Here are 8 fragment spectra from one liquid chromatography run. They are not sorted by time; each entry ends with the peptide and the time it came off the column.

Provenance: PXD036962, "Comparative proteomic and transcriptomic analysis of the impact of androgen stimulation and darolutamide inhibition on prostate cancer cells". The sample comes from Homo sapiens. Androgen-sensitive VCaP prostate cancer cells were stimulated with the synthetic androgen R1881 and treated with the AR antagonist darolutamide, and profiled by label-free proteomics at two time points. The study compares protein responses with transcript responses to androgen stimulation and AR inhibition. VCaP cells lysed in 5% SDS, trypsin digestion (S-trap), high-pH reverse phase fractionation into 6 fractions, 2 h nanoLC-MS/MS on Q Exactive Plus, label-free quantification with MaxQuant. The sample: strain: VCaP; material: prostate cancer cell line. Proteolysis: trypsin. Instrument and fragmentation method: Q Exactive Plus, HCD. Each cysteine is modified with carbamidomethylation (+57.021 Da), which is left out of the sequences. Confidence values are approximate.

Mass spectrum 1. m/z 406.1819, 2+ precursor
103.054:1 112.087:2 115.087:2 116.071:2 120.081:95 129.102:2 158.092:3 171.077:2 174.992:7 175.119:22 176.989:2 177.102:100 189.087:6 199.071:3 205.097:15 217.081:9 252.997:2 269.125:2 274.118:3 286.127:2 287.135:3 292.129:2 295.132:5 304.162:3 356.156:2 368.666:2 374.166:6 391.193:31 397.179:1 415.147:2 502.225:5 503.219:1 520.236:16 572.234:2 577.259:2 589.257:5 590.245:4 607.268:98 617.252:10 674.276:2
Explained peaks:
112.087,immonium R-NH3
120.081,immonium F
158.092,y1-NH3
175.119,y1
177.102,a2
189.087,SE-CO internal
199.071,SE-H2O internal
205.097,b2
217.081,SE internal
274.118,b3-H2O
287.135,y2-NH3
292.129,b3
295.132,y5-H2O++
304.162,y2
368.666,y6-H2O++
374.166,y3-NH3
391.193,y3
397.179,parent-H2O++
502.225,y4-H2O
520.236,y4
589.257,y5-H2O
590.245,y5-NH3
607.268,y5
Ranking:
#1 GFSESER (prob. 99%)
tR = 23.3 min

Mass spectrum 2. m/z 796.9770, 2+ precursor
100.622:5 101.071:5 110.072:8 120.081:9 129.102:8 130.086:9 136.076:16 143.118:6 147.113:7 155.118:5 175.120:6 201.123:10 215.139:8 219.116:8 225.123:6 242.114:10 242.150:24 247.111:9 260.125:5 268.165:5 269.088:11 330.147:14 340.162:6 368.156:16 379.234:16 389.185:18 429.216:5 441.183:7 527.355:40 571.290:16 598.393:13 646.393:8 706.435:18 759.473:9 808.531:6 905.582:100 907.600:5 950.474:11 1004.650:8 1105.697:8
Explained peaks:
101.071,immonium Q
129.102,y1-H2O
130.086,y1-NH3
147.113,y1
201.123,VT internal
219.116,M(ox)V-CO internal
225.123,b2-NH3
242.150,b2
247.111,M(ox)V internal
268.165,PGI internal
379.234,PPIA internal
389.185,b3
527.355,y5
571.290,b5-H2O
598.393,y6
808.531,y8
905.582,y9
1004.650,y10
1105.697,y11
Ranking:
#1 LQM(ox)VTVPPIAPGILK (prob. 99%)
tR = 77.7 min

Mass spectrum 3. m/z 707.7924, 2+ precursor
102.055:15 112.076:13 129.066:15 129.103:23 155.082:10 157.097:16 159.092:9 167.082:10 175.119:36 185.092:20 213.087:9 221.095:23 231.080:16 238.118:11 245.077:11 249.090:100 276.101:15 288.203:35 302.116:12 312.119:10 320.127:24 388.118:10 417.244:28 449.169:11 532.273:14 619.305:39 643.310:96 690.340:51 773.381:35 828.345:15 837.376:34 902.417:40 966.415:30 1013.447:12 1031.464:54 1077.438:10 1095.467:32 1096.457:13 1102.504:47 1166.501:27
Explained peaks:
102.055,immonium E
175.119,y1
185.092,b2-CH4SO
221.095,a2
231.080,b2-H2O
245.077,DE internal
249.090,b2
288.203,y2
302.116,b3-H2O
320.127,b3
417.244,y3
449.169,b4
532.273,y4
619.305,y5
690.340,y6
773.381,y7-CH4SO
837.376,y7
902.417,y8-CH4SO
966.415,y8
1031.464,y9-CH4SO
1077.438,y9-H2O
1095.467,y9
1102.504,y10-CH4SO
1166.501,y10
Ranking:
#1 M(ox)TAEEM(ox)ASDELR (prob. 99%)
tR = 36.4 min

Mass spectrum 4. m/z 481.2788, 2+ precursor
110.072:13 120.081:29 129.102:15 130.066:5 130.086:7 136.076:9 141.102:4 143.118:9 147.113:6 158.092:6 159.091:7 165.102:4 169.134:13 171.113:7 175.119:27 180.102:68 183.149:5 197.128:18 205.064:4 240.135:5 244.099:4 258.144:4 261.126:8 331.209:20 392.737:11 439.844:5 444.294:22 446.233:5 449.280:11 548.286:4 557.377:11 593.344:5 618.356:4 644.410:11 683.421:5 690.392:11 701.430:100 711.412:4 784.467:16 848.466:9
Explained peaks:
143.118,LG-CO internal
158.092,y1-NH3
171.113,LG internal
175.119,y1
197.128,b2-CH4SO
205.064,M(ox)G internal
240.135,GSI-H2O internal
258.144,GSI internal
261.126,b2
331.209,y3
444.294,y4
449.280,parent-CH4SO++
557.377,y5
644.410,y6
683.421,y7-H2O
701.430,y7
784.467,y8-CH4SO
848.466,y8
Ranking:
#1 LM(ox)GSILGVR (prob. 99%)
tR = 54.8 min

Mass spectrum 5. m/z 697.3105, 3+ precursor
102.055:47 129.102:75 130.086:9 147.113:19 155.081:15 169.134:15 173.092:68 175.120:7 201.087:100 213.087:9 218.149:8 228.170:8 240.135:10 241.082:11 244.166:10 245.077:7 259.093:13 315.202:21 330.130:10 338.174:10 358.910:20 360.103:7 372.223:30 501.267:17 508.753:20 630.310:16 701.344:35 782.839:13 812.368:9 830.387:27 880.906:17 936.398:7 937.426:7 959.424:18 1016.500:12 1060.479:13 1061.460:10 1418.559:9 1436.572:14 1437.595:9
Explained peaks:
102.055,immonium E
129.102,y1-H2O
130.086,y1-NH3
147.113,y1
155.081,GP internal
173.092,a2
201.087,b2
218.149,y2
228.170,VK internal
241.082,EE-H2O internal
259.093,EE internal
315.202,y3
330.130,b3
372.223,y4
501.267,y5
630.310,y6
701.344,y7
782.839,y14++
812.368,y8-H2O
830.387,y8
880.906,y16++
959.424,y9
1060.479,y10
1418.559,y13-H2O
1436.572,y13
Ranking:
#1 AEEPVKSECTEEAEEGPAK (prob. 99%)
tR = 27.7 min

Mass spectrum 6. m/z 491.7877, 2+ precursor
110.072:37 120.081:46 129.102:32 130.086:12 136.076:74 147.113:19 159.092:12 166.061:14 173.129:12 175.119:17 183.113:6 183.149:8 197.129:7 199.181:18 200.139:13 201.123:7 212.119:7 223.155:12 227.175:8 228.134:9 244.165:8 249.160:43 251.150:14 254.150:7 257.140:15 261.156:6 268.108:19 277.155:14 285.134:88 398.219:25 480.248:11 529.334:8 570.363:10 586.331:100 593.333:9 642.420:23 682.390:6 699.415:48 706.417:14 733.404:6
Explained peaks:
129.102,y1-H2O
130.086,y1-NH3
136.076,immonium Y
147.113,y1
249.160,a2
277.155,b2
480.248,y4
529.334,y5-CH4SO
593.333,y5
642.420,y6-CH4SO
706.417,y6
Ranking:
#1 YLLLSM(ox)VK (prob. 99%)
tR = 62.6 min

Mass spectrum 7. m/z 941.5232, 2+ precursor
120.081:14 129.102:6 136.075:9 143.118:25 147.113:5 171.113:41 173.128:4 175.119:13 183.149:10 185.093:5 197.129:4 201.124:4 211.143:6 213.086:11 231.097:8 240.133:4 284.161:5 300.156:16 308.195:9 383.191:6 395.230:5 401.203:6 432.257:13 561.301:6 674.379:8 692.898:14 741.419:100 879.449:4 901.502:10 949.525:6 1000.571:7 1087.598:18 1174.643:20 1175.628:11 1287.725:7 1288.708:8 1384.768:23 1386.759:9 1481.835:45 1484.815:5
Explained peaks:
143.118,a2
171.113,b2
173.128,LS-CO internal
175.119,y1
183.149,PL-CO internal
201.124,LS internal
211.143,PL internal
213.086,ET-H2O internal
231.097,ET internal
300.156,b3
308.195,PPL internal
383.191,b4-H2O
395.230,PPLS internal
401.203,b4
432.257,y4
561.301,y5
674.379,y6
692.898,y13++
741.419,y14++
901.502,y8
1000.571,y9
1087.598,y10
1174.643,y11
1287.725,y12
1384.768,y13
1481.835,y14
Ranking:
#1 AVETPPLSSVNLLEGLSR (prob. 90%)
tR = 87.2 min

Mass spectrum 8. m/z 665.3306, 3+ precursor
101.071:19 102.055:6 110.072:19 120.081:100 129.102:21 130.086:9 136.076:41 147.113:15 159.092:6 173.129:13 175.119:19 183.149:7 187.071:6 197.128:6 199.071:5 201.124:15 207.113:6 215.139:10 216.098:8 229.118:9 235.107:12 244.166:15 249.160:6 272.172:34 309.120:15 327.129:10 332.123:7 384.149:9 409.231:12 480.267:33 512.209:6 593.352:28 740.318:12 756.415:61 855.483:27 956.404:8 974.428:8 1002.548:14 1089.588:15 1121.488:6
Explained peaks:
101.071,a1
102.055,immonium E
110.072,immonium H
120.081,immonium F
136.076,immonium Y
175.119,y1
187.071,GE internal
199.071,b2-NH3
201.124,ID-CO internal
207.113,FS-CO internal
216.098,b2
229.118,ID internal
235.107,FS internal
272.172,y2
327.129,b3-NH3
384.149,b4-NH3
409.231,y3
480.267,y4
512.209,b5-H2O
593.352,y5
740.318,b7-H2O
756.415,y6
855.483,y7
974.428,b9-H2O
1002.548,y8
1089.588,y9
1121.488,b10-H2O
Ranking:
#1 QSQGEIDFSFVYLAHPR (prob. 99%)
tR = 76.8 min